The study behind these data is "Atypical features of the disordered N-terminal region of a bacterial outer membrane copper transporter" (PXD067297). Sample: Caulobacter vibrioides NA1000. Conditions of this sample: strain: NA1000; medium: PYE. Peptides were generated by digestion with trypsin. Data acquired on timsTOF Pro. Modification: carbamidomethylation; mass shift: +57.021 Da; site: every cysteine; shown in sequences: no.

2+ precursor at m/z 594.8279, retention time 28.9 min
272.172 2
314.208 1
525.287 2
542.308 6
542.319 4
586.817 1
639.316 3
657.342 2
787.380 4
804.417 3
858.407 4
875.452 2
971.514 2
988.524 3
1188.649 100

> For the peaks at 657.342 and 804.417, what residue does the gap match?
The residue matching the gap of 147.075 is phenylalanine (F), residue mass 147.068.

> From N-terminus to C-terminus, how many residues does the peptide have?
Residue count: 10.

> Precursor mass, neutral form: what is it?
Neutral mass = 2 × (m/z − 1.00728) = 1187.641 Da.

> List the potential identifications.
SLLAFDNRPR (almost certain)

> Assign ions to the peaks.
  272.172 y2
  542.319 y4
  657.342 y5
  804.417 y6
  875.452 y7
  988.524 y8
  314.208 b3
  525.287 y4-NH3
  787.380 y6-NH3
  858.407 y7-NH3
  971.514 y8-NH3
  542.308 y9-H2O(2+)
  1188.649 prec